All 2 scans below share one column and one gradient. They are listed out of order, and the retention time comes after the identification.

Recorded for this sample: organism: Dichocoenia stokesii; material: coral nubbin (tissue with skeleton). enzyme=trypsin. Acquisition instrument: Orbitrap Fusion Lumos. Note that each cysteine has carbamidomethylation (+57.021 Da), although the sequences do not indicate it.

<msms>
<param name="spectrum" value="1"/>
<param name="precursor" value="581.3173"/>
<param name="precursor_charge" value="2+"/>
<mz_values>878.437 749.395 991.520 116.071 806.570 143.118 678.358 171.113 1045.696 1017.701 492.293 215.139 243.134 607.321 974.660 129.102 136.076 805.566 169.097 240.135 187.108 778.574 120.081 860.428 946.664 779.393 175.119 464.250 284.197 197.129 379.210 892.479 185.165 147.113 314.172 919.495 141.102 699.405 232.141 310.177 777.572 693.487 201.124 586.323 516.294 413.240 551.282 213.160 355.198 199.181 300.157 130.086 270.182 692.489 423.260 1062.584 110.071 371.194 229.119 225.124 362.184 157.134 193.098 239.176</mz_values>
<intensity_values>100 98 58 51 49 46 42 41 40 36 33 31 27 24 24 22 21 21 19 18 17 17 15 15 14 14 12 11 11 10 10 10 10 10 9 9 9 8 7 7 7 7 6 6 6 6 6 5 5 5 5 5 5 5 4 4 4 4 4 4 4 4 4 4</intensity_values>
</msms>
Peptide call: AVIEAAN[+0.9840]LFGR
Confidence in the match: firm
Peak identities: [(120.08, "imm F"), (143.12, "a2"), (171.11, "b2"), (175.12, "y1"), (185.17, "int. VI-CO"), (201.12, "int. N[+0.9840]L-CO"), (213.16, "int. VI"), (215.14, "int. IE-CO"), (225.12, "int. IE-H2O"), (229.12, "int. N[+0.9840]L"), (232.14, "y2"), (243.13, "int. IE"), (284.20, "b3"), (300.16, "int. AN[+0.9840]L"), (314.17, "int. IEA"), (362.18, "y3-NH3"), (371.19, "int. AAN[+0.9840]L"), (379.21, "y3"), (413.24, "b4"), (492.29, "y4"), (607.32, "y5"), (678.36, "y6"), (749.40, "y7"), (860.43, "y8-H2O"), (878.44, "y8"), (991.52, "y9")]
RT: 49.7 min

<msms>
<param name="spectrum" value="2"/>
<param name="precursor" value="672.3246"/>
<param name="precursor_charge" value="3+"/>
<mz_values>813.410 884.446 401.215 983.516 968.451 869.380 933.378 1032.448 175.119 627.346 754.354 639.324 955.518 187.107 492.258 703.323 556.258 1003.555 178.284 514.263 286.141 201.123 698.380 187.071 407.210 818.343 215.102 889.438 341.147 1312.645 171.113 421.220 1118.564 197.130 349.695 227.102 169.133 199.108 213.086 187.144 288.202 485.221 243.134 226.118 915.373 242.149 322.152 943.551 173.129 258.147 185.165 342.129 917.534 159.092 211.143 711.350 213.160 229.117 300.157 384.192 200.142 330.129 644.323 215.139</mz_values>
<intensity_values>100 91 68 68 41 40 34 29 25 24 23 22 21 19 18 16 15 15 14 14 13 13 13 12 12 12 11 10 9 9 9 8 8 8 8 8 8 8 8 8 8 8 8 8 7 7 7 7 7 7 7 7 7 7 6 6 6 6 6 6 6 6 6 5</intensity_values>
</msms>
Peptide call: RLEDLGDAIVN[+0.9840]DFAYM[+15.9949]R
Confidence in the match: firm
Peak identities: [(175.12, "y1"), (286.14, "int. DLG"), (300.16, "int. DAI"), (322.15, "y2"), (330.13, "int. VN[+0.9840]D"), (421.22, "y3-CH4SO"), (485.22, "y3"), (492.26, "b9²⁺"), (514.26, "b4"), (556.26, "y4"), (627.35, "b5"), (639.32, "y5-CH4SO"), (703.32, "y5"), (754.35, "y6-CH4SO"), (818.34, "y6"), (869.38, "y7-CH4SO"), (915.37, "y7-H2O"), (933.38, "y7"), (955.52, "a9"), (968.45, "y8-CH4SO"), (983.52, "b9"), (1032.45, "y8"), (1312.65, "b12")]
RT: 62.5 min